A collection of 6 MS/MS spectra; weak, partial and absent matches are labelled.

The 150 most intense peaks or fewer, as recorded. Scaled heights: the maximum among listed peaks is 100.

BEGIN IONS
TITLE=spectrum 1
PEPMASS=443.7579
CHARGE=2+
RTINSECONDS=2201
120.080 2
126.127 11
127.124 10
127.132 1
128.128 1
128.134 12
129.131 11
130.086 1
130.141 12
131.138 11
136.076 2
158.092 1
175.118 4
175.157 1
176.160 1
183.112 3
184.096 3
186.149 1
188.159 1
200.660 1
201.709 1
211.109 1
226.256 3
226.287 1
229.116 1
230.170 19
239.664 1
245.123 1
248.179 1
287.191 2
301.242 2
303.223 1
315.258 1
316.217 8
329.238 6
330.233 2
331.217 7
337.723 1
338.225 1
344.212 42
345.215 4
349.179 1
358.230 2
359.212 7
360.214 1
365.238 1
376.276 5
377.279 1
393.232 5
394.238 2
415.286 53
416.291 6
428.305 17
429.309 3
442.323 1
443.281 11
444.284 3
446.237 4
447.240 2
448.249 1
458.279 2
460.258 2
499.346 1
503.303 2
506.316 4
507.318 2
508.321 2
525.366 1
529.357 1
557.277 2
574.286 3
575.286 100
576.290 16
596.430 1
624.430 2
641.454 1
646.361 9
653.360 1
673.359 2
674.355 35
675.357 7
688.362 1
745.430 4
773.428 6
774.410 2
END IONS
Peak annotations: no ion series assigned
Peptide: no confident match

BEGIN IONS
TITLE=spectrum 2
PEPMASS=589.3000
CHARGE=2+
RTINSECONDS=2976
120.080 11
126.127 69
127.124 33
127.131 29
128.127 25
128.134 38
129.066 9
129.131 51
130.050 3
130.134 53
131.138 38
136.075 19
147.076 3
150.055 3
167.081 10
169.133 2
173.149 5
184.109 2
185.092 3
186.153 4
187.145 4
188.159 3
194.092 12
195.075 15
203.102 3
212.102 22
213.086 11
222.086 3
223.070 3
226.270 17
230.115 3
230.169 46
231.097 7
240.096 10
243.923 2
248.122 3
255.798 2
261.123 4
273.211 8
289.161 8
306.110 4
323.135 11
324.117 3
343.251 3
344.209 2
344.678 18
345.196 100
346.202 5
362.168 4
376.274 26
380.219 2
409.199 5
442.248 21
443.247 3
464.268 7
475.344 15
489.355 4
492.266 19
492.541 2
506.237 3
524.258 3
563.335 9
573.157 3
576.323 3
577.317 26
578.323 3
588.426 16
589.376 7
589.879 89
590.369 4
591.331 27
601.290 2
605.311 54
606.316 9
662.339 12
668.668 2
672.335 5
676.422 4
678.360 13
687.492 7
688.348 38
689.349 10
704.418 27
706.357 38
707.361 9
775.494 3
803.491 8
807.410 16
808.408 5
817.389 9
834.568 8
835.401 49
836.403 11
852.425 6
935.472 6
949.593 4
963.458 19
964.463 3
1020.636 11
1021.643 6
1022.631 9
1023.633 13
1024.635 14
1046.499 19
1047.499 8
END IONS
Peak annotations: no ion series assigned
Peptide: unknown

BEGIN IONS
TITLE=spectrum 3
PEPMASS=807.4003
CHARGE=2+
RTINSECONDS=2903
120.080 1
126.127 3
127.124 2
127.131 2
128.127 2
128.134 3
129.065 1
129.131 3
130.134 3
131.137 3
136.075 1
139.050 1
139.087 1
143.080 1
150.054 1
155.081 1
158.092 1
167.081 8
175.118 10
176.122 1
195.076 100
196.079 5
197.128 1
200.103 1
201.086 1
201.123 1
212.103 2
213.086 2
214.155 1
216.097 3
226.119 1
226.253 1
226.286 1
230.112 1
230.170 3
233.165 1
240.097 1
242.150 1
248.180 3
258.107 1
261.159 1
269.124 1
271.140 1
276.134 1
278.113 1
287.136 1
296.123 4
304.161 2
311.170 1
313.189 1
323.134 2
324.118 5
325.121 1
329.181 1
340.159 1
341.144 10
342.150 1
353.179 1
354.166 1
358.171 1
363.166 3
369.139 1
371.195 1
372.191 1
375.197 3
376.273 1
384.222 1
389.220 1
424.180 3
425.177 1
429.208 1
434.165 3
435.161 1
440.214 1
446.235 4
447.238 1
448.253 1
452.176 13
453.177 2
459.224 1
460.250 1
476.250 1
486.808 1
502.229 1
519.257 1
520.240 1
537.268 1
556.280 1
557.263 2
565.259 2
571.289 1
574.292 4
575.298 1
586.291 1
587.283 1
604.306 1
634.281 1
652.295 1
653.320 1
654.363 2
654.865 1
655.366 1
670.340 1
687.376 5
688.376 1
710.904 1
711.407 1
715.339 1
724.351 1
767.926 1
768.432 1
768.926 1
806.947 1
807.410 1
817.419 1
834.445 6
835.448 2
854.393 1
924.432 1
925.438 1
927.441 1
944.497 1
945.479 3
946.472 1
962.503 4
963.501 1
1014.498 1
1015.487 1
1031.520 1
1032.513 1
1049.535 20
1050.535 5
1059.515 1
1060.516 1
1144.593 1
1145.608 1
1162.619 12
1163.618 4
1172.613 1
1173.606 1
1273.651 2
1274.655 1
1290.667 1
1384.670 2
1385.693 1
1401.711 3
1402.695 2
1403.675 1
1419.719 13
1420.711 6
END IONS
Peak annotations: no ion series assigned
Peptide: not identified

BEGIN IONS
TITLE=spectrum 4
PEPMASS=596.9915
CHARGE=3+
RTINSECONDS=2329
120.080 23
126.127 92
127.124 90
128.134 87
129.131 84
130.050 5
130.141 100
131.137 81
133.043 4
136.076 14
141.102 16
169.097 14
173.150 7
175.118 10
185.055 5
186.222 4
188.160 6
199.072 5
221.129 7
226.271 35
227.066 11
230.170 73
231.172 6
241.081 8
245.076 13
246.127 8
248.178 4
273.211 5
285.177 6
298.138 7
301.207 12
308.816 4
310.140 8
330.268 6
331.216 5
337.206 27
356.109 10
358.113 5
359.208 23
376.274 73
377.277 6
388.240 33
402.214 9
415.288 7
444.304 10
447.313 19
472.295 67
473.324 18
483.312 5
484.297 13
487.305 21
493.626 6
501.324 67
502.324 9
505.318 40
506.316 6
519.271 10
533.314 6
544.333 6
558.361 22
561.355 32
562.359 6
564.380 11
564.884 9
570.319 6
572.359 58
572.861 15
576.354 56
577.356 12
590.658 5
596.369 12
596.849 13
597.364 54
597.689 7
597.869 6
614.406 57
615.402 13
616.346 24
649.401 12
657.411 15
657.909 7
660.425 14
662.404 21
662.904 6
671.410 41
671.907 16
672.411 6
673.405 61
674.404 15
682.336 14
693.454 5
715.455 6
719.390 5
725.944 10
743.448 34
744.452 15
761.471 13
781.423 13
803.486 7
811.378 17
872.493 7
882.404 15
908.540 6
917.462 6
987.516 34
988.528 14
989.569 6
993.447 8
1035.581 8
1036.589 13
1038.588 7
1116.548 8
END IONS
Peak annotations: no ion series assigned
Peptide: no peptide assigned

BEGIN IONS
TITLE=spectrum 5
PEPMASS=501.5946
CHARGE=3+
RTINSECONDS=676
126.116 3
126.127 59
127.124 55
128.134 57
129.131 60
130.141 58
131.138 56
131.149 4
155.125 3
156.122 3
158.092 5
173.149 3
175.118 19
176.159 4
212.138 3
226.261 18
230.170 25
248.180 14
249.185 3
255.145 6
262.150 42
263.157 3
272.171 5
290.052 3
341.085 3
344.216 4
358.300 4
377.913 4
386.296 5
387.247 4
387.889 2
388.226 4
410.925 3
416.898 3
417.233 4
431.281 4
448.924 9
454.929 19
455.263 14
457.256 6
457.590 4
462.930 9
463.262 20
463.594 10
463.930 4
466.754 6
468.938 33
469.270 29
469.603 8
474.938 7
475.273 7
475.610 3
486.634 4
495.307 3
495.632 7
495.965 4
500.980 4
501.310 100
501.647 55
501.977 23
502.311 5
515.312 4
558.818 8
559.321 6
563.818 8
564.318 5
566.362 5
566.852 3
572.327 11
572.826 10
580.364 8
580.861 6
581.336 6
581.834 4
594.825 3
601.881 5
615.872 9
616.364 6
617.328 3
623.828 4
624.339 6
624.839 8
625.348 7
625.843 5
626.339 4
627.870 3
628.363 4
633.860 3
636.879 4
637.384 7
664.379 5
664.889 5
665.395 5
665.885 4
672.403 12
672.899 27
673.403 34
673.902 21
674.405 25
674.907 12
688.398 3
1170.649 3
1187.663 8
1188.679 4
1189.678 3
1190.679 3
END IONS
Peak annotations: no ion series assigned
Peptide: no peptide assigned

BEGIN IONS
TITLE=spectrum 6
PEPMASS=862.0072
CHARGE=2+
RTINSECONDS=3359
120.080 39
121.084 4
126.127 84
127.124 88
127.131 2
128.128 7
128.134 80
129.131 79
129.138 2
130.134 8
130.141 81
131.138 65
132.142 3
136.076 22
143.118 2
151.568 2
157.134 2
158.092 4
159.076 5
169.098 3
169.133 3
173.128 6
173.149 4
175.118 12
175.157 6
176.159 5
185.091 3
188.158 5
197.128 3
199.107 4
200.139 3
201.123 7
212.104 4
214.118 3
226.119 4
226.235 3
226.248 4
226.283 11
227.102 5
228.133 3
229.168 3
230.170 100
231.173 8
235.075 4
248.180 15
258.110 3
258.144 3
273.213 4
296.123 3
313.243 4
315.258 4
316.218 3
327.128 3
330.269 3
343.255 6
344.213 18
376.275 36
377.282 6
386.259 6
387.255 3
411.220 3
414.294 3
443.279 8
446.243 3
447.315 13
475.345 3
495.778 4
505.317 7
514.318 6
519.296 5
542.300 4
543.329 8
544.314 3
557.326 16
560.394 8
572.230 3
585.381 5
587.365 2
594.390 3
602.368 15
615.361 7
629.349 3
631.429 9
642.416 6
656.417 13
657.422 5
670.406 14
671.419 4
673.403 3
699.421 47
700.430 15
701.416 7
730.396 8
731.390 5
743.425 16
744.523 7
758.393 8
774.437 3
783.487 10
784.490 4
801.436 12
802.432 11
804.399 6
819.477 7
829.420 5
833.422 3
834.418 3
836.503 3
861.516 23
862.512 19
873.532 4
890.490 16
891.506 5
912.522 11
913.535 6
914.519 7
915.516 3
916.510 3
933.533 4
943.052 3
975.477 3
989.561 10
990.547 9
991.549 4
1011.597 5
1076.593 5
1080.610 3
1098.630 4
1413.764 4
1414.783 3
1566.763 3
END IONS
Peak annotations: no ion series assigned
Peptide: no peptide assigned

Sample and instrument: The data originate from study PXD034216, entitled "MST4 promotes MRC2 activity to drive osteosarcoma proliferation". The sample originates from Homo sapiens. Sample conditions: strain: SaOS-2; material: osteosarcoma cells; tmt mix: MST4 overexpression and empty vector control, three replicates each. The digestion used trypsin. Fragmentation by HCD; spectra measured on Orbitrap Fusion.